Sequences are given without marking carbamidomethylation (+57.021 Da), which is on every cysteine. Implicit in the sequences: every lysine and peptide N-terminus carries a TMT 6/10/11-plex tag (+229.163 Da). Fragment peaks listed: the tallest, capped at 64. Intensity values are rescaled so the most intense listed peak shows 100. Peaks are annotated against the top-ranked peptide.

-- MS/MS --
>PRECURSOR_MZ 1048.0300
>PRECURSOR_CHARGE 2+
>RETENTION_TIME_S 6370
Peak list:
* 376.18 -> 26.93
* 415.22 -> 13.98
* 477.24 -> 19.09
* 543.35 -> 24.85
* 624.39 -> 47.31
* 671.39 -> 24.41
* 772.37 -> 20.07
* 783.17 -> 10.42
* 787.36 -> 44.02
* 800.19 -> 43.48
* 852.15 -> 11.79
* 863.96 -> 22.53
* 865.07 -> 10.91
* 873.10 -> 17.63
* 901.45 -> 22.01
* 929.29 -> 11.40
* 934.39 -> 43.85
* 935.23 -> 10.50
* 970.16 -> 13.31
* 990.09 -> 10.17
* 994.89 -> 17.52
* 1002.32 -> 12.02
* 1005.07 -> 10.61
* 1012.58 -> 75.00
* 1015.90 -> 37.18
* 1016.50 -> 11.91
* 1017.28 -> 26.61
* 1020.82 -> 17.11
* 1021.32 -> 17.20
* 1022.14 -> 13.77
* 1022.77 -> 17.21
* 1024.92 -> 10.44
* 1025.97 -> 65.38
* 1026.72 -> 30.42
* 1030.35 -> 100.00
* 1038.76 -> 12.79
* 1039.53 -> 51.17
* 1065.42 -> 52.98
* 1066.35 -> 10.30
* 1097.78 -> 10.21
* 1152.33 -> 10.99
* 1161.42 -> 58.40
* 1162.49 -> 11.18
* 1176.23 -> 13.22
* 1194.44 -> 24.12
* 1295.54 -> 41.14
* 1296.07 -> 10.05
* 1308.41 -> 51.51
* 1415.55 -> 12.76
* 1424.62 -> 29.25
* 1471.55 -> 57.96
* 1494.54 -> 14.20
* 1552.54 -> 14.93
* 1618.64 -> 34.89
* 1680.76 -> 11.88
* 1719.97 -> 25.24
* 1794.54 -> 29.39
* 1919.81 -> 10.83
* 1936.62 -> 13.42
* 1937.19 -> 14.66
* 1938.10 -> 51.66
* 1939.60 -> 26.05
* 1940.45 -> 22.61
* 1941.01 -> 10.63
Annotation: y1+ (376.18), b2+ (415.22), y2+ (477.24), b3+ (543.35), y3+ (624.39), b4+ (671.39), a5+ (772.37), b5-NH3+ (783.17), y4+ (787.36), b5+ (800.19), b6+ (901.45), y5+ (934.39), y5+ isotope (935.23), b7+ (1030.35), precursor-H2O++ (1038.76), y6+ (1065.42), y6+ isotope (1066.35), b8+ (1161.42), b8+ isotope (1162.49), y7+ (1194.44), y8+ (1295.54), b9+ (1308.41), y9+ (1424.62), b10+ (1471.55), y10+ (1552.54), b11+ (1618.64), y11+ (1680.76)
First choice: ANQQETEMFYFTK
ID confidence: 99%
Molecular formula: C89[13C]8H145N19[15N]2O28S
Explained intensity: 52%
Bond coverage: 11 of 12
Protein's organism: Mus musculus
Order not fixed by the main ion series: A1-N2

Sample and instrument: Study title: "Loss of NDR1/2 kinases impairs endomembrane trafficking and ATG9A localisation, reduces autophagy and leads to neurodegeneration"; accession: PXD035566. The sample was sourced from Mus musculus. Sample conditions: strain: C57BL/6J background; material: hippocampus; time: postnatal day 20; extract: total proteome (phospho-enrichment flow-through), high-pH reversed-phase fraction; tmt mix: 5 control and 5 Ndr1/2 double knockout hippocampi; fraction: high-pH fraction 4. The proteins underwent trypsin digestion. Fragmentation by CID; spectra measured on Orbitrap Eclipse. Fragment m/z values are accurate only to about 0.5.